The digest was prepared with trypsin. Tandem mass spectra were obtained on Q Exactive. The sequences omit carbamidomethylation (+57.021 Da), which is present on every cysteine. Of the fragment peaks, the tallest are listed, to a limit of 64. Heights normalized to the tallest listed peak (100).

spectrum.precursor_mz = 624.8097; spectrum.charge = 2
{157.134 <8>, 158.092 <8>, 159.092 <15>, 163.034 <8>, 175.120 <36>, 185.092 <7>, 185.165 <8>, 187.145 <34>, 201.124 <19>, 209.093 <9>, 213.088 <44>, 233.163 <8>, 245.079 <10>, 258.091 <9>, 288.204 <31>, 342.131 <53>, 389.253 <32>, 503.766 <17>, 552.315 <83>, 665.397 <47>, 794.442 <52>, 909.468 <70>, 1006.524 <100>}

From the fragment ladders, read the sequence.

The neutral mass of the precursor (m/z 624.8097, 2+) is 1247.605 Da.

The y ladder begins at 19.018 (water plus a proton) and is read from the C-terminus:
y1 175.120: +156.102 = R
y2 288.204: +113.084 = L/I
y3 389.253: +101.049 = T
y4 552.315: +163.062 = Y
y5 665.397: +113.082 = L/I
y6 794.442: +129.045 = E
y7 909.468: +115.026 = D
y8 1006.524: +97.056 = P
Whole peptide (MH+) minus the last y ion: 242.09 = a mass that would fit N + Q

Together the steps give [242.09 Da]PDELYTLR, with each open stretch written as its mass. Leu and Ile weigh the same, so both are written L.

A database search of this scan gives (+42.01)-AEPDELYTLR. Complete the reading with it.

Gap 242.09 -> (+42.01)-AE (242.090)
Total: 1247.603 Da calculated, 1247.605 Da from the precursor.

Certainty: very high, 99%
Annotated peaks: 1006.524 -> y8, 552.315 -> y4, 909.468 -> y7, 342.131 -> EPD internal, 794.442 -> y6, 665.397 -> y5, 213.088 -> PD internal, 175.120 -> y1, 389.253 -> y3, 288.204 -> y2, 503.766 -> y8^2, 245.079 -> DE internal, 158.092 -> y1-NH3, 185.092 -> PD-CO internal